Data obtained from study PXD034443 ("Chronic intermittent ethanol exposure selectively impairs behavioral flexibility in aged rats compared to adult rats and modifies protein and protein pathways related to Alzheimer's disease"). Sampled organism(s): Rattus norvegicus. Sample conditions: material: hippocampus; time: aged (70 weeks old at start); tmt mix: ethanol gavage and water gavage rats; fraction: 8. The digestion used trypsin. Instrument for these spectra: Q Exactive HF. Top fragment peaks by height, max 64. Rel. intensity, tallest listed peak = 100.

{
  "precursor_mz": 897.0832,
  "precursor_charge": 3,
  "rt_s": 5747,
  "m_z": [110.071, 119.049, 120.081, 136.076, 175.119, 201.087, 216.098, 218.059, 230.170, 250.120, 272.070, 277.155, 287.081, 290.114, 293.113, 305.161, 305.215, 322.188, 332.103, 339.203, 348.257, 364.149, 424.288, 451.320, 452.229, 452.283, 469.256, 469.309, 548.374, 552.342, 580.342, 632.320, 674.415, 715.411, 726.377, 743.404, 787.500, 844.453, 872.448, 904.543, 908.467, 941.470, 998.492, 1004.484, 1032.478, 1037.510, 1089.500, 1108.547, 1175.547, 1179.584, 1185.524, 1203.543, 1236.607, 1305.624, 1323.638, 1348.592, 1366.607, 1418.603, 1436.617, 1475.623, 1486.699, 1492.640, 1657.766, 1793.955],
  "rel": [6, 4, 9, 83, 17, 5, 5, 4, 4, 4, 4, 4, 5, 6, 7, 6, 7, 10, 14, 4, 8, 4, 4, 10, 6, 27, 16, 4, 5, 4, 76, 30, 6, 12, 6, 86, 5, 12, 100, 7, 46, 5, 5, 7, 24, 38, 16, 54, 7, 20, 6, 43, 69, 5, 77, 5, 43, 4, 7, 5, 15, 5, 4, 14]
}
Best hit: [TMTpro]-FQYEC[Carbamidomethyl]GNYSGAAEYLYFFR (confidence 0.99)
Modifications: a TMTpro tag on the N-terminus and carbamidomethylation on C5
Molecular formula: C120[13C]7H170N26[15N]2O35S
Precursor error: -0.1 ppm
Share of listed intensity explained: 90%
Cleavages seen: 17 of 18
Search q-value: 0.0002
Order not shown by the fragments: Y14-L15
Peak labels: {"y1 +R": 175.119, "y2 +F": 322.188, "y3 +F": 469.256, "y4 +Y": 632.320, "y6 +YL": 908.467, "y7 +E": 1037.510, "y8 +A": 1108.547, "y9 +A": 1179.584, "y10 +G": 1236.607, "y11 +S": 1323.638, "y12 +Y": 1486.699, "y14 +GN": 1657.766, "b1 +[TMTpro]-F": 452.283, "b2 +Q": 580.342, "b3 +Y": 743.404, "b4 +E": 872.448, "b5 +C[Carbamidomethyl]": 1032.478, "b6 +G": 1089.500, "b7 +N": 1203.543, "b8 +Y": 1366.607, "y2-NH3": 305.161, "y3-NH3": 452.229, "y11-H2O": 1305.624, "b3-NH3": 726.377, "b7-H2O": 1185.524, "b8-H2O": 1348.592, "b9-NH3": 1436.617, "b10-H2O": 1492.640, "a1": 424.288, "a2": 552.342, "a3": 715.411, "a4": 844.453, "a5": 1004.484, "a7": 1175.547, "int(AE)": 201.087, "int(SGA)": 216.098, "int(C[Carbamidomethyl]G)": 218.059, "int(YL)": 277.155, "int(YE)": 293.113, "int(C[Carbamidomethyl]GN)": 332.103, "int(AEY)": 364.149, "immonium F": 120.081, "immonium Y": 136.076, "tag ion": 305.215}